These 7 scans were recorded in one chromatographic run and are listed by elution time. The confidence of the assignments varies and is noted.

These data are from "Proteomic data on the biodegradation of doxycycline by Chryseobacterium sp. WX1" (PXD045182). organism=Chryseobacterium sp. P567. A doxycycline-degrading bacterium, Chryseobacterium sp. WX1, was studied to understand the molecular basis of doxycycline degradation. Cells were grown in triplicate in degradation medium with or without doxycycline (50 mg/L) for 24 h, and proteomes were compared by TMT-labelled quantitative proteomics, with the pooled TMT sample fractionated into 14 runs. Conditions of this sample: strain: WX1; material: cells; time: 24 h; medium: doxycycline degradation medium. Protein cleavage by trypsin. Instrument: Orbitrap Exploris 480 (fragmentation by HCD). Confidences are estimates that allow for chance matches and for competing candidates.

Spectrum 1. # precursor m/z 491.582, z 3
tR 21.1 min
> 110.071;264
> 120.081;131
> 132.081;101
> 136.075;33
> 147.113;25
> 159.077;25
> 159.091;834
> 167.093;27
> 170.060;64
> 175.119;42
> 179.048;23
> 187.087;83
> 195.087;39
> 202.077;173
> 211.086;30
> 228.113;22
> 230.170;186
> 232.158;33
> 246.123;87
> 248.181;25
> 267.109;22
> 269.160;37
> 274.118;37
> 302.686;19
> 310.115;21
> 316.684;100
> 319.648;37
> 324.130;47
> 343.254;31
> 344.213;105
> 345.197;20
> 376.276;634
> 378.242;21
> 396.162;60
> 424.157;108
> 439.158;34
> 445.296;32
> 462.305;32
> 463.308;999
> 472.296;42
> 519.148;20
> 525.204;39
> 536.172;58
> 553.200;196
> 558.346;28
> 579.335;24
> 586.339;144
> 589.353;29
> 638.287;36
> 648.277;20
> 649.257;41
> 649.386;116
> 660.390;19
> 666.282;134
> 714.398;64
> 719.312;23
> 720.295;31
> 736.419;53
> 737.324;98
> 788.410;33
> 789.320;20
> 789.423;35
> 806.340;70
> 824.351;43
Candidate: NDGHELASWSK[TMT6plex], 0.99
Peak labels:
110.071 imm(H)
159.077 int(AS)
159.091 imm(W)
167.093 int(GH-CO)
195.087 int(GH)
230.170 cleaved tag
232.158 y2++
246.123 int(SW-CO)
267.109 int(HE)
274.118 int(SW)
310.115 int(DGH)
316.684 y3-NH3++
324.130 int(GHE)
376.276 y1
396.162 a4
424.157 b4
439.158 int(DGHE)
445.296 y2-H2O
463.308 y2
525.204 a5
536.172 b5-NH3
553.200 b5
638.287 a6
648.277 b6-H2O
649.257 b6-NH3
649.386 y3
666.282 b6
719.312 b7-H2O
720.295 b7-NH3
736.419 y4
737.324 b7
806.340 b8-H2O
824.351 b8

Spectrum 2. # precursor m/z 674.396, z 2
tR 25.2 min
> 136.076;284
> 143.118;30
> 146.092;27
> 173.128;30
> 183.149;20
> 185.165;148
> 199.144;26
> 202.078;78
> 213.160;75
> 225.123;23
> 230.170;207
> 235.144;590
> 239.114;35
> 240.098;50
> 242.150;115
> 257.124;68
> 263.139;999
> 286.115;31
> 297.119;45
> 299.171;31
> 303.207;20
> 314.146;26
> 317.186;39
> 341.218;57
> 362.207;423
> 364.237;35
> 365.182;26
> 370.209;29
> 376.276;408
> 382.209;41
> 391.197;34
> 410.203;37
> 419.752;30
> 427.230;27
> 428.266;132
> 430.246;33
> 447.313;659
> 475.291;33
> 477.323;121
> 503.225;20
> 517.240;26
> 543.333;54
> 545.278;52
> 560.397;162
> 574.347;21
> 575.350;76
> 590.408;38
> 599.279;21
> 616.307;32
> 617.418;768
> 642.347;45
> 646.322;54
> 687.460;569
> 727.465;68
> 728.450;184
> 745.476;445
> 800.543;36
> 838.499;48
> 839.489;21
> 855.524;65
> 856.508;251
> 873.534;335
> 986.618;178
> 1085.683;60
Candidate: VYGNNLPITK[TMT6plex], 0.99
Peak labels:
136.076 imm(Y)
230.170 cleaved tag
235.144 a2
263.139 b2
286.115 int(GNN)
376.276 y1
477.323 y2
543.333 y8++
590.408 y3
687.460 y4
800.543 y5

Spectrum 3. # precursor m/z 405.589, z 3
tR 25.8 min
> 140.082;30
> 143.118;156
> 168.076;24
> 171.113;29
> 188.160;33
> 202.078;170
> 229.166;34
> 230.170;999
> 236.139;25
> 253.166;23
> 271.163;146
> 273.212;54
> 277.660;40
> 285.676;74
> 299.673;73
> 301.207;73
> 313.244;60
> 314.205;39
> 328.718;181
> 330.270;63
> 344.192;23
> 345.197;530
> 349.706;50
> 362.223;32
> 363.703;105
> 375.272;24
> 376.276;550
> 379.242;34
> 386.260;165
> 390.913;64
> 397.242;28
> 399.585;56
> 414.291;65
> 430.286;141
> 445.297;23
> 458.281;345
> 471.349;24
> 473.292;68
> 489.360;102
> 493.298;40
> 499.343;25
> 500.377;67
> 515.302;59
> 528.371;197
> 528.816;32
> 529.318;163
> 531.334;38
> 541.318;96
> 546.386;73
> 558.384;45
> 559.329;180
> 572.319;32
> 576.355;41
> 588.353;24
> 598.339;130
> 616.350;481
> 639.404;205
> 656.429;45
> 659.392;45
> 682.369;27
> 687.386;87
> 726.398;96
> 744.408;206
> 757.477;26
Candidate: no reliable match

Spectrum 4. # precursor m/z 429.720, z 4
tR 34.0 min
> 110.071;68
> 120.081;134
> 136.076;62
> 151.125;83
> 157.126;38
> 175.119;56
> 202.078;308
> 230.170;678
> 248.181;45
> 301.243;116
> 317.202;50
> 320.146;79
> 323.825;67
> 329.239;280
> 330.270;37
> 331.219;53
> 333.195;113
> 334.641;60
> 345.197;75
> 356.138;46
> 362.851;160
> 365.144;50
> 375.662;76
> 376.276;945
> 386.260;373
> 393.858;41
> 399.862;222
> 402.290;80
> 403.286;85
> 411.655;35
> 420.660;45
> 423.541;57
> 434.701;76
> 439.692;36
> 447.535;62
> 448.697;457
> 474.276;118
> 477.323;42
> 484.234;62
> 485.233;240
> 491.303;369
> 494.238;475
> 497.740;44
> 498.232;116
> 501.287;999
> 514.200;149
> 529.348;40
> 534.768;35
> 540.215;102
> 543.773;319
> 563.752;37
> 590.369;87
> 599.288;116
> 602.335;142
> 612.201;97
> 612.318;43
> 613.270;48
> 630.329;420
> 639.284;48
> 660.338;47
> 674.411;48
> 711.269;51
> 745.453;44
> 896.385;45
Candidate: none found

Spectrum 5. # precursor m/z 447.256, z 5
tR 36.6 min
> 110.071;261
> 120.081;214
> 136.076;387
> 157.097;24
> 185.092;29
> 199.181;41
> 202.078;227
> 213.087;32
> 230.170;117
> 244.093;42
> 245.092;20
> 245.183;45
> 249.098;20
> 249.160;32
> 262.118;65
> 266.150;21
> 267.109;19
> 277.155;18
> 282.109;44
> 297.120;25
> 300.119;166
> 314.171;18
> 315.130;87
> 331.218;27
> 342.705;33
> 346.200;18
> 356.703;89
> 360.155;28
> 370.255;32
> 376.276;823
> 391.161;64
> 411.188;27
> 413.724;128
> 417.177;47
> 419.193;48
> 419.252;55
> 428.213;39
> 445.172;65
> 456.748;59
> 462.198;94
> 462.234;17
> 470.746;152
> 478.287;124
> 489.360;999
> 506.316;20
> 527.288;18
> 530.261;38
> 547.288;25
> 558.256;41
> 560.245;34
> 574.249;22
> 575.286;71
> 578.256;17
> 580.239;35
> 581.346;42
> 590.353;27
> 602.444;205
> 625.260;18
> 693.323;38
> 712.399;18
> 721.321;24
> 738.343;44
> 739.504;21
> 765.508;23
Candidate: [TMT6plex]-TFPHNNLES[Dehydrated]LEHILK[TMT6plex], 0.45; else [TMT6plex]-TFPHNNLE[Dehydrated]SLEHILK[TMT6plex], 0.20; else [TMT6plex]-TFPHNNLESLE[Dehydrated]HILK[TMT6plex], 0.20
The doubt is over which residue is modified.
Peak labels for the first candidate:
110.071 imm(H)
120.081 imm(F)
230.170 cleaved tag
245.183 y2++
249.098 int(EH-H2O)
267.109 int(EH)
331.218 b1
356.703 b4++
370.255 y4++
376.276 y1
413.724 b5++
462.234 b6-NH3++
470.746 b6++
478.287 b2
489.360 y2
527.288 b7++
581.346 y8-H2O++
590.353 y8++
602.444 y3
712.399 b4
739.504 y4

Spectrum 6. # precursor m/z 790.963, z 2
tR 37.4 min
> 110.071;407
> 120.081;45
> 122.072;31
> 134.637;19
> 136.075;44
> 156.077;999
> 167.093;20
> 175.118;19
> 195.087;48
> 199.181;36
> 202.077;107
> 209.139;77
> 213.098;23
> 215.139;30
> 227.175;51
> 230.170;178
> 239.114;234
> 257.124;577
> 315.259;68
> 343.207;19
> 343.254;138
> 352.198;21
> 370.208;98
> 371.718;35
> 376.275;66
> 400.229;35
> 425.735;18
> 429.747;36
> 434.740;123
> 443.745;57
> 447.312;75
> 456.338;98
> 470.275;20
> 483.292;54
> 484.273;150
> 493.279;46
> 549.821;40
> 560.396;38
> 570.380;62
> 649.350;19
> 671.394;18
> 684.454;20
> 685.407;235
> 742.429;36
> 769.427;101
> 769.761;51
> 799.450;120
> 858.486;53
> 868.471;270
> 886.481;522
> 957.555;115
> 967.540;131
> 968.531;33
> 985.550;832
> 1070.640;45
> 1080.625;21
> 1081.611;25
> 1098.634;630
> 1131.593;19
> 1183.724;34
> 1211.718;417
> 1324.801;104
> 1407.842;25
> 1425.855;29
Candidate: [TMT6plex]-ILNDGGSVILITH, 0.99
Peak labels:
110.071 imm(H)
156.077 y1
199.181 int(IL-CO)
215.139 int(IT)
227.175 int(IL)
230.170 cleaved tag
239.114 y2-H2O
257.124 y2
315.259 a1
343.254 b1
352.198 y3-H2O
370.208 y3
456.338 b2
483.292 y4
570.380 b3
685.407 b4
742.429 b5
799.450 b6
858.486 a7
868.471 b7-H2O
886.481 b7
957.555 a8
967.540 b8-H2O
968.531 b8-NH3
985.550 b8
1070.640 a9
1080.625 b9-H2O
1081.611 b9-NH3
1098.634 b9
1183.724 a10
1211.718 b10
1324.801 b11
1407.842 b12-H2O
1425.855 b12

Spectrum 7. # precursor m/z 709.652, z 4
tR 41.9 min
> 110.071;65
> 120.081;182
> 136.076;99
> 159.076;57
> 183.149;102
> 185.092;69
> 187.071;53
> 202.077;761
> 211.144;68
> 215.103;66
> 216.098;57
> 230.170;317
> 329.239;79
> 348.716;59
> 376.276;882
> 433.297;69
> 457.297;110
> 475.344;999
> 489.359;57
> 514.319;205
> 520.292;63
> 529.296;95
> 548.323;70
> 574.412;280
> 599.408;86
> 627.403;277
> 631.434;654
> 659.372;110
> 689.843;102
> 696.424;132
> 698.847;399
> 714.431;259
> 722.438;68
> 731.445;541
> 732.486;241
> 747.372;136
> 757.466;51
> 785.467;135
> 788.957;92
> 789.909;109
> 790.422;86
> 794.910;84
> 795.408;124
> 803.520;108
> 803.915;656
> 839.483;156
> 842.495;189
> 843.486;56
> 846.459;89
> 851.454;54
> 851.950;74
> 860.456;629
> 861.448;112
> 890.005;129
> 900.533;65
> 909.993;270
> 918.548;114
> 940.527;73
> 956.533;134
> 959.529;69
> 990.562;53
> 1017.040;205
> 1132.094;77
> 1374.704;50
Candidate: unidentified